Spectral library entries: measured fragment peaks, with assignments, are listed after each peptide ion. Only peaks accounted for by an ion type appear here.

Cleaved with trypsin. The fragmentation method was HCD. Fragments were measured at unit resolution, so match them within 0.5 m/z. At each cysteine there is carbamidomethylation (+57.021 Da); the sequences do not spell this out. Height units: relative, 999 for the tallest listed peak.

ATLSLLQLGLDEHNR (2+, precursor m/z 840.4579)
173.08	425	b2
175.15	332	y1
268.13	436	b3-H2O
286.24	239	b3
289.24	188	y2
345.27	132	a4
355.14	847	b4-H2O
356.12	265	b4-H2O M+1
373.17	441	b4
426.19	367	y3
458.23	259	a5
468.24	879	b5-H2O
469.32	218	b5-H2O M+1
486.36	551	b5
537.26	176	y4-H2O
555.23	733	y4
556.27	163	y4 M+1
571.35	163	a6
581.36	340	b6-H2O
582.29	162	b6-H2O M+1
597.94	382	y10 2+
670.27	410	y5
671.20	213	y5 M+1
709.39	238	b7-H2O
710.57	130	b7-H2O M+1
727.33	306	b7
728.32	170	b7 M+1
754.61	338	y13 2+
783.46	344	y6
784.50	138	y6 M+1
822.54	326	b8-H2O
831.41	519	prec-H2O 2+
953.40	999	y8
954.50	563	y8 M+1
1194.63	144	y10
Confidence: almost certain

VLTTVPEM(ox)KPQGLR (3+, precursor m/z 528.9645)
175.19	85	y1
185.17	586	a2
213.17	232	b2
314.29	54	b3
358.05	86	y9 3+
397.28	98	b4-H2O
415.16	51	b4
423.40	125	y7 2+
473.28	42	y4
523.12	151	prec-H2O 3+
536.24	999	y9 2+
570.33	251	y5
571.30	59	y5 M+1
585.81	163	y10 2+
636.45	102	y11 2+
687.09	526	y12 2+
698.35	54	y6
743.60	81	y13 2+
845.42	64	y7
Confidence: almost certain

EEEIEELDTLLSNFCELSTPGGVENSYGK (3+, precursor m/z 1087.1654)
120.12	302	Imm-F
129.17	340	y1-H2O
147.14	751	y1
204.17	504	y2
259.10	667	b2
349.19	182	y3-H2O or y6 2+
367.26	291	y3
370.08	515	b3-H2O
388.22	715	b3
389.17	164	b3 M+1
454.19	277	y4
483.19	563	b4-H2O
501.17	412	b4
504.20	740	y10 2+
550.25	151	y5-H2O
568.21	440	y5
630.27	475	b5
631.28	191	b5 M+1
697.29	554	y6
698.33	262	y6 M+1
759.27	493	b6
760.24	250	b6 M+1
796.36	222	y7
853.39	255	y8
854.37	288	b7-H2O
872.34	390	b7
873.40	198	b7 M+1
910.39	411	y9
911.40	292	y9 M+1
1007.47	999	y10
1008.44	702	y10 M+1
1195.56	155	y12
Confidence: almost certain

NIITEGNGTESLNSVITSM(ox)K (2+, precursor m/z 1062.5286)
129.02	131	y1-H2O
147.07	223	y1
200.19	938	a2
228.10	999	b2
294.16	201	y2
341.26	606	b3
381.11	283	y3
442.16	166	b4
482.16	375	y4
571.26	139	b5
595.30	383	y5
725.22	255	b7-NH3
742.26	164	b7
781.39	192	y7 or b8-H2O
799.36	99	b8
895.37	261	y8
Confidence: almost certain

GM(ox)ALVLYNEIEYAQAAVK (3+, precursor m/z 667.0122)
129.09	216	y1-H2O
136.10	649	Imm-Y
147.14	424	y1
205.14	309	b2
229.15	166	y2-NH3
276.02	355	b3
388.31	186	y4
389.23	291	b4
488.26	339	b5
516.22	221	y5
587.32	420	y6
588.33	218	y6 M+1
750.42	598	y7
751.38	249	y7 M+1
861.39	141	b8-NH3 or y8-H2O
862.48	167	y15 2+ or y8-NH3
879.42	999	y8
880.43	663	y8 M+1
992.56	129	y9
Confidence: almost certain

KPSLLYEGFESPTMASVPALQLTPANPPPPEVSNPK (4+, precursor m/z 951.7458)
120.08	74	Imm-F
129.17	102	y1-H2O
136.12	76	Imm-Y
226.19	95	b2
244.17	128	y2
434.37	269	y8 2+
445.21	123	y4
531.47	999	y10 2+
539.32	112	b5
588.41	93	y11 2+
626.45	150	b11 2+
655.30	204	y6-H2O
725.63	184	b13 2+
770.47	139	y7
791.03	109	b14 2+
826.64	180	b15 2+
831.45	126	b7
867.38	347	y8
868.47	226	y8 M+1
888.49	90	b8
964.48	409	y9
965.53	154	y9 M+1
984.21	79	y19 2+
1061.54	105	y10
1062.55	74	y10 M+1
1343.73	116	y13
1344.68	91	y13 M+1
Confidence: almost certain